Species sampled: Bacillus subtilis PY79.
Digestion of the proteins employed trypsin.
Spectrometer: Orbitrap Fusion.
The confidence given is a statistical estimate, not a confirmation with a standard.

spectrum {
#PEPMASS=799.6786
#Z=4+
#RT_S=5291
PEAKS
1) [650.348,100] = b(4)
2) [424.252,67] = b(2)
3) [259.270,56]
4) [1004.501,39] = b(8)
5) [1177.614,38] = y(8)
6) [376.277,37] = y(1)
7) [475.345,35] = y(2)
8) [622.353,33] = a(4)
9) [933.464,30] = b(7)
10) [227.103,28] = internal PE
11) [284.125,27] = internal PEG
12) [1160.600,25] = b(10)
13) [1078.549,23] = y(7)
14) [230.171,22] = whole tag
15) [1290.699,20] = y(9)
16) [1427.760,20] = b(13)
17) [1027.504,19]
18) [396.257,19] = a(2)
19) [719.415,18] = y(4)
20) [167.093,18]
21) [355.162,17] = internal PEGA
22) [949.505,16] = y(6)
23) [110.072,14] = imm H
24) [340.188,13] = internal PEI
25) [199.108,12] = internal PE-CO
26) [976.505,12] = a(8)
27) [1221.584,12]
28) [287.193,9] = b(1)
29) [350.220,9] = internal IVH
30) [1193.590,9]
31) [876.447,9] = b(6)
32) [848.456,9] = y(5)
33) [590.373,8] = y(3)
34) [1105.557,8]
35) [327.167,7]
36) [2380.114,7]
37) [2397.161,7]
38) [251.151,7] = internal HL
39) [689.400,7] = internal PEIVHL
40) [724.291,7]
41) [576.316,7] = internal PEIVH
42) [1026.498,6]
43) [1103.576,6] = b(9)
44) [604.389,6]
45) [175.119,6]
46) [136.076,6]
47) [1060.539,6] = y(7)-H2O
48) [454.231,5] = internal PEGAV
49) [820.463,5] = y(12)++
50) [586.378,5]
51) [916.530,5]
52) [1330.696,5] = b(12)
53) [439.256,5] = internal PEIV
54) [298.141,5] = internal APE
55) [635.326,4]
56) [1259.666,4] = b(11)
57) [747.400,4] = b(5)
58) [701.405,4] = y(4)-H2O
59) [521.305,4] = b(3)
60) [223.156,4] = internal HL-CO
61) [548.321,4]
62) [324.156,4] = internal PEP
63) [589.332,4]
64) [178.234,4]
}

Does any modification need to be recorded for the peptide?
Yes, it carries a TMT 6/10/11-plex tag on the N-terminus and a TMT 6/10/11-plex tag on K26.

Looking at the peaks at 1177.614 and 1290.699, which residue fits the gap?
Spacing 113.085 -> leucine or isoleucine (L/I), residue mass 113.084.

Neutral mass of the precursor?
Multiplying (m/z − 1.00728) by 4 gives a neutral mass of 3194.685 Da.

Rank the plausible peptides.
  [TMT6plex]-GHPEPEGAVGVAPEIVHLVETEEDVK[TMT6plex] | 0.99

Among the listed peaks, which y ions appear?
y1, y2, y3, y4, y5, y6, y7, y8, y9 and y12.

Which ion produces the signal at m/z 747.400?
The signal at m/z 747.400 corresponds to b(5), namely the first 5 residues (GHPEP), charge 1+.

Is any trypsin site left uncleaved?
Missed sites: 0.